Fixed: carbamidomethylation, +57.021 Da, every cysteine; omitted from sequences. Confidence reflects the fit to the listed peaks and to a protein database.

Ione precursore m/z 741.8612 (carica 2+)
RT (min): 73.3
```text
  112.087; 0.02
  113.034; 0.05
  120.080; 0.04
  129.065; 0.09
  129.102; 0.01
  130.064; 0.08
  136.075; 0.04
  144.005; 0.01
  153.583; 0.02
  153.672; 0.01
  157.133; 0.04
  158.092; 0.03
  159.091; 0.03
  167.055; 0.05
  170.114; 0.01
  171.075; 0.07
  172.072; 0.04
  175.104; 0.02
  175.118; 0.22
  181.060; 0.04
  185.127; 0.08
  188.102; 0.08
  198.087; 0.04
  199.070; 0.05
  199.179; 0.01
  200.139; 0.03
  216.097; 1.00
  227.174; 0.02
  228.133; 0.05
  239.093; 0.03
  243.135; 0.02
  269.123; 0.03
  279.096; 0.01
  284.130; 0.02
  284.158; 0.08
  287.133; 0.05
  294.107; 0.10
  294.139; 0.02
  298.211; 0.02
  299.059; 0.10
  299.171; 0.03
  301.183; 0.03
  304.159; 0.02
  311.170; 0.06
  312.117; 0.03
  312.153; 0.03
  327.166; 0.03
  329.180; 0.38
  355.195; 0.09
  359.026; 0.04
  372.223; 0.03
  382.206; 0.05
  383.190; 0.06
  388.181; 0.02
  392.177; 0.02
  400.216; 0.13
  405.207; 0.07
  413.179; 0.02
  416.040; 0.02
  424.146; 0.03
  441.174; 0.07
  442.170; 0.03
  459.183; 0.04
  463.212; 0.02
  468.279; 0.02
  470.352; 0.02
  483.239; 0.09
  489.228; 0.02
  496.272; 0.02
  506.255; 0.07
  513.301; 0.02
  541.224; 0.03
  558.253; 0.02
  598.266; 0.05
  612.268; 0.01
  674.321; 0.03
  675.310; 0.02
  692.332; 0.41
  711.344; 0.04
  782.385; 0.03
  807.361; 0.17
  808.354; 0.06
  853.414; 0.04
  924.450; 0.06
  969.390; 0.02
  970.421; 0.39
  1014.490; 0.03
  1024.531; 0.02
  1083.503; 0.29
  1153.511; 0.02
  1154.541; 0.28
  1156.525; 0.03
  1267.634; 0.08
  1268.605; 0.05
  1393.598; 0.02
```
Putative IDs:
1) TNLALYDWTTER, firm
Modified residues: none | Monoisotopic mass: 1481.7151 Da | Cleavages seen: 10 of 11 | Protein: Glucokinase (glk, A0A0K2G7X1) | Residues: 12-23 | Precursor neutral mass: 1481.708 Da | Order taken from the database: T1-N2
Peaks accounted for: imm R-NH3 (112.087), imm Y (136.075), int LA-CO (157.133), y(1)-NH3 (158.092), imm W (159.091), y(1) (175.118), int LA (185.127), a(2) (188.102), b(2)-H2O (198.087), b(2)-NH3 (199.070), int NL-CO (200.139), b(2) (216.097), int NL (228.133), int YD (279.096), y(2)-NH3 (287.133), int LAL (298.211), int NLA (299.171), a(3) (301.183), y(2) (304.159), b(3)-H2O (311.170), b(3)-NH3 (312.153), b(3) (329.180), a(4) (372.223), b(4)-H2O (382.206), b(4)-NH3 (383.190), y(3)-NH3 (388.181), int LYD (392.177), b(4) (400.216), y(3) (405.207), y(4)-NH3 (489.228), b(5)-NH3 (496.272), y(4) (506.255), b(5) (513.301), y(5)-H2O (674.321), y(5)-NH3 (675.310), y(5) (692.332), y(6) (807.361), y(7) (970.421), y(8) (1083.503), y(9) (1154.541), y(10) (1267.634)

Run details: Sample origin: Nitrospira moscoviensis. Sample details: run type: fraction series; strain: M-1; genome: NZ_CP011801.1; material: cells; medium: NOB mineral salts medium with nitrite; setting: membrane bioreactor, steady state; extract: soluble protein fraction, high pH reversed-phase fractionated; fraction: high pH fraction 5. Proteolytic enzyme: trypsin. Run on Q Exactive.